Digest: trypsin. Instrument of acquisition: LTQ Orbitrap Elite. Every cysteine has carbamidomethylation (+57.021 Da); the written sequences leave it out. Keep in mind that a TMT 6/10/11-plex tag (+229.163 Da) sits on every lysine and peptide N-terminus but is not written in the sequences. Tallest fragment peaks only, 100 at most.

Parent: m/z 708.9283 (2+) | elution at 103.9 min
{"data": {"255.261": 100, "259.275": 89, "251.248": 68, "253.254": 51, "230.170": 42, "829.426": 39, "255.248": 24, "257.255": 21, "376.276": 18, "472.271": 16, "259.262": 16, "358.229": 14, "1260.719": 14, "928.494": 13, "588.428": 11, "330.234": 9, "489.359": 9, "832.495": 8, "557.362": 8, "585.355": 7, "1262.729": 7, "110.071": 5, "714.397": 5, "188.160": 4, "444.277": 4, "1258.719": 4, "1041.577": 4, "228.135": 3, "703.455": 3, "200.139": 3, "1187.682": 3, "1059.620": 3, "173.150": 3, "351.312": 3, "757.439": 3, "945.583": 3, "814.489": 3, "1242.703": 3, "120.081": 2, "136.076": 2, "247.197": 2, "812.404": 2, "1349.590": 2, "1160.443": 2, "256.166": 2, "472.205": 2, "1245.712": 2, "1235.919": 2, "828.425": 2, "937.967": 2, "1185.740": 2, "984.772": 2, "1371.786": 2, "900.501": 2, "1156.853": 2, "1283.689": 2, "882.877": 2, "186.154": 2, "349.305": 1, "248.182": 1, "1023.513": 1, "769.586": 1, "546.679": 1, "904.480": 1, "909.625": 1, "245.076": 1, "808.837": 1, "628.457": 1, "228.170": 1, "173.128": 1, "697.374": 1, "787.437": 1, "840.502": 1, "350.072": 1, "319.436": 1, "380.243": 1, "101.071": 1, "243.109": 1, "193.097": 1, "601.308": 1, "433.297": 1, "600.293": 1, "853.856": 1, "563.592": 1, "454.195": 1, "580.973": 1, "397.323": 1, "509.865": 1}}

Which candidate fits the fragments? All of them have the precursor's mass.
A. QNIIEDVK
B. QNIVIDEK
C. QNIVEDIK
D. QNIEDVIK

Final answer: D, QNIEDVIK.

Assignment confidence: confident, 99%
Interpreted peaks: 101.071 [immonium Q], 230.170 [cleaved tag], 330.234 [a1+], 358.229 [b1+], 376.276 [y1+], 444.277 [a2+], 472.205 [int. NIED], 472.271 [b2+], 489.359 [y2+], 557.362 [a3+], 585.355 [b3+], 588.428 [y3+], 697.374 [b4-NH3+], 703.455 [y4+], 714.397 [b4+], 812.404 [b5-NH3+], 814.489 [y5-H2O+], 829.426 [b5+], 832.495 [y5+], 900.501 [a6+], 928.494 [b6+], 945.583 [y6+], 1041.577 [b7+], 1059.620 [y7+]